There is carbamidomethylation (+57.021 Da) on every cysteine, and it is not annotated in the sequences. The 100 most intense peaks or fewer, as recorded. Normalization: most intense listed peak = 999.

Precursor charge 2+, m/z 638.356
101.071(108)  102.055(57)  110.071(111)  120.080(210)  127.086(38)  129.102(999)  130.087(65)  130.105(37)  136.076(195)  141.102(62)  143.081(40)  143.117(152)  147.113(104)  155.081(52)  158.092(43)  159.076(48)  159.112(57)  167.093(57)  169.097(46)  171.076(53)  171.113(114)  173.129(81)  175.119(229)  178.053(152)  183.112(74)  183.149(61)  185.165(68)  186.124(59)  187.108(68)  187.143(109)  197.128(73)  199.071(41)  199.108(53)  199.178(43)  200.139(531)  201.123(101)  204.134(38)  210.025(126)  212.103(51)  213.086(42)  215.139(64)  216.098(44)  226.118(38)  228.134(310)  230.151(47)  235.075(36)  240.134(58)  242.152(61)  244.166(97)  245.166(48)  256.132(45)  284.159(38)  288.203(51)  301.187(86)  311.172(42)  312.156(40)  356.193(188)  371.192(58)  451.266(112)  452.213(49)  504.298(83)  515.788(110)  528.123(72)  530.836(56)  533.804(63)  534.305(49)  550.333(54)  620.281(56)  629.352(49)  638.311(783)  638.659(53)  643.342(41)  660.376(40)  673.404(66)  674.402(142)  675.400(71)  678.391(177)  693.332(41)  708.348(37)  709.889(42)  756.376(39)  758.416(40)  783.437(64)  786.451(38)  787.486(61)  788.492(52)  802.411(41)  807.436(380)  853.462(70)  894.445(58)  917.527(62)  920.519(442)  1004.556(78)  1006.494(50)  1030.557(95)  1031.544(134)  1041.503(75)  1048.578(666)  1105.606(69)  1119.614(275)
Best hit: LGGQLFDKELR (fair, 70%); else LGGLQFDKELR (speculative, 5%); else another sequence or form (speculative, 25%)
The order of two neighbouring residues is in doubt.
Assigned peaks for the leading candidate:
- 175.12: y1
- 288.20: y2
- 807.44: y6
- 920.52: y7
- 1048.58: y8
- 1105.61: y9
- 171.11: b2
- 228.13: b3
- 356.19: b4
- 158.09: y1-NH3
- 643.34: y5-NH3
- 1031.54: y8-NH3
- 515.79: y8-H2O²⁺
- 451.27: b5-H2O
- 143.12: a2
- 200.14: a3
- 629.35: parent-H2O²⁺
- 101.07: immonium Q
- 102.06: immonium E
- 120.08: immonium F

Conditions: The sample was prepared from Mus musculus. The sample: material: keratinocytes; genotype: Cre-inducible TurboID-MAP3K1 transgenic. The enzyme used for digestion was trypsin. Instrument and fragmentation method: Orbitrap Eclipse, HCD.